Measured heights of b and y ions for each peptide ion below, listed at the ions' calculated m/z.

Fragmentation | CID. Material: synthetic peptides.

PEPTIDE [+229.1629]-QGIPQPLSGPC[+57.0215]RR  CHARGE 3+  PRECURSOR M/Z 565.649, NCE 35
175.119 70 y1
294.655 20 y4^2
323.166 70 y5^2
331.220 30 y2
358.229 130 b1
366.682 40 y6^2
415.250 170 b2
423.224 30 y7^2
471.751 330 y8^2
491.251 40 y3
528.334 999 b3
535.780 350 y9^2
584.306 190 y10^2
588.303 50 y4
625.387 50 b4
640.848 100 y11^2
645.325 30 y5
669.359 380 y12^2
732.357 100 y6
753.446 500 b5
760.914 380 b12^2
845.441 20 y7
942.494 40 y8
963.582 30 b7
1050.615 10 b8
1107.636 20 b9

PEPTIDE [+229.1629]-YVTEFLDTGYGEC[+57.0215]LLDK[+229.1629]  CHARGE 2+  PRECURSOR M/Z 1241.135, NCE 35
376.276 190 y1
393.234 100 b1
491.303 90 y2
492.302 160 b2
593.350 110 b3
604.387 70 y3
717.471 50 y4
722.392 380 b4
869.461 410 b5
877.501 160 y5
982.545 320 b6
1006.544 50 y6
1063.566 310 y7
1097.572 999 b7
1198.619 140 b8
1226.629 50 y8
1255.641 80 b9
1283.650 310 y9
1384.698 829 y10
1418.704 160 b10
1475.726 50 b11
1499.725 330 y11
1604.768 100 b12
1612.809 180 y12
1759.877 160 y13
1764.799 30 b13
1877.883 40 b14
1888.920 40 y14
1989.968 90 y15
1990.967 150 b15

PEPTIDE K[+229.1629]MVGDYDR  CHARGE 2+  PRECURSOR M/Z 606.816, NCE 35
175.119 70 y1
313.132 10 y5^2
453.209 799 y3
462.247 10 b6^2
489.306 110 b2
519.760 20 b7^2
568.236 30 y4
588.374 100 b3
625.258 20 y5
645.396 50 b4
724.326 30 y6
760.422 999 b5
923.486 50 b6
1038.513 410 b7

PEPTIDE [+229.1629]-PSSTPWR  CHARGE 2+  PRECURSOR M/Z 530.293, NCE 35
175.119 320 y1
327.223 30 b1
361.198 30 y2
367.185 10 y6^2
414.255 140 b2
458.251 230 y3
501.287 749 b3
559.299 120 y4
602.335 999 b4
646.331 150 y5
699.387 20 b5
733.363 110 y6
885.467 589 b6

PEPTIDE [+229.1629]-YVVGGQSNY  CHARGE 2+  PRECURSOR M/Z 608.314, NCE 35
182.081 48 y1
296.124 129 y2
383.156 242 y3
393.234 81 b1
492.302 403 b2
511.215 64 y4
568.236 113 y5
591.370 999 b3
625.258 322 y6
648.392 129 b4
705.413 81 b5
724.326 210 y7
823.394 81 y8
833.472 854 b6
920.504 290 b7
1034.547 161 b8

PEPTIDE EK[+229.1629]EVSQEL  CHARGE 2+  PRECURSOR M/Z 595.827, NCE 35
261.145 70 y2
389.203 40 y3
401.729 60 b5^2
465.758 190 b6^2
476.235 140 y4
487.308 80 b2
530.280 999 b7^2
531.306 90 y7^2
575.304 90 y5
616.350 50 b3
704.346 40 y6
715.419 230 b4
802.451 110 b5
930.509 220 b6
1059.552 10 b7

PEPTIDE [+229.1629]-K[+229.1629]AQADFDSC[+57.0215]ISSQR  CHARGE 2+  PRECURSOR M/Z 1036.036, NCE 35
477.242 10 y4
587.428 120 b1
590.326 10 y5
617.845 60 b7^2
658.465 60 b2
741.377 40 b9^2
750.356 40 y6
786.524 90 b3
797.919 30 b10^2
837.388 759 y7
841.435 30 b11^2
857.561 60 b4
884.951 10 b12^2
948.980 60 b13^2
952.415 40 y8
972.588 999 b5
1099.484 460 y9
1119.656 30 b6
1214.511 50 y10
1234.683 579 b7
1285.548 40 y11
1321.715 20 b8
1413.606 20 y12
1481.746 10 b9
1484.643 110 y13
1594.830 20 b10
1896.953 40 b13

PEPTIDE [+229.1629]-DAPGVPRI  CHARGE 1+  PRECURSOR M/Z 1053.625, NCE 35
570.308 10 b4
638.398 40 y6
669.377 40 b5
709.436 999 y7
922.531 30 b7